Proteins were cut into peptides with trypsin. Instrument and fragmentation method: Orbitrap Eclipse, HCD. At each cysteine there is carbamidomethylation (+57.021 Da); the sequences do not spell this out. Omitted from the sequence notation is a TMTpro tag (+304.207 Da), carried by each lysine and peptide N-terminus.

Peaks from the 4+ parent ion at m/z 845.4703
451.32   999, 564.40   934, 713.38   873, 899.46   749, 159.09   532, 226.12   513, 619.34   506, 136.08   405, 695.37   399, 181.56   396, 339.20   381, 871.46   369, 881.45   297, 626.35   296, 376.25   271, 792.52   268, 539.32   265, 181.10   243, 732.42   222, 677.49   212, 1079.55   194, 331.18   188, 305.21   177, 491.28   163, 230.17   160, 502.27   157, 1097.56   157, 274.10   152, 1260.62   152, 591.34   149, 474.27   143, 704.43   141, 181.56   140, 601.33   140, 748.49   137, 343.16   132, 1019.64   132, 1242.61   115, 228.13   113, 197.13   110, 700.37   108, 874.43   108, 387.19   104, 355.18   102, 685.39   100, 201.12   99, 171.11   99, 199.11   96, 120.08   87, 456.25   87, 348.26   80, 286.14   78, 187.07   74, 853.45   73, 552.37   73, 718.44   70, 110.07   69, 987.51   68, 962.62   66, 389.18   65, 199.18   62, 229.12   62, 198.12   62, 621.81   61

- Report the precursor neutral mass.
  M = (m/z − 1.00728) × 4 = 3377.852 Da.

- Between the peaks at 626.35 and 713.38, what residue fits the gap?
  The peaks are 87.03 apart, matching serine (S) with residue mass 87.03.

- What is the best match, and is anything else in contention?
  1. AYSSWPTYPQLYVSGELIGGLDIIK	0.99

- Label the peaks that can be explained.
  Y immonium at 136.08 | W immonium at 159.09 | IG internal at 171.11 | PT-H2O internal at 181.10 | GE internal at 187.07 | PQ-CO internal at 198.12 | PT internal at 199.11 | LD-CO internal at 201.12 | PQ internal at 226.12 | IGG internal at 228.13 | LD internal at 229.12 | SGE internal at 274.10 | GLD internal at 286.14 | tag ion at 305.21 | PQL internal at 339.20 | GGLD internal at 343.16 | a1 at 348.26 | b1 at 376.25 | SGEL internal at 387.19 | YPQ internal at 389.18 | y1 at 451.32 | YPQL internal at 502.27 | b2 at 539.32 | y2 at 564.40 | PQLYV internal at 601.33 | b3 at 626.35 | y3 at 677.49 | a4 at 685.39 | b4-H2O at 695.37 | PTYPQL internal at 700.37 | b4 at 713.38 | y4 at 792.52 | a5 at 871.46 | b5-H2O at 881.45 | b5 at 899.46 | y6 at 962.62 | y7 at 1019.64 | b7-H2O at 1079.55 | b7 at 1097.56 | b8-H2O at 1242.61 | b8 at 1260.62

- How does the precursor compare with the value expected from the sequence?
  The calculated m/z comes out at 845.4675, for an error of +3.3 ppm.

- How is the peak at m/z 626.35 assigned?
  For m/z 626.35, the assignment is b3: the first 3 residues (AYS), charge 1+.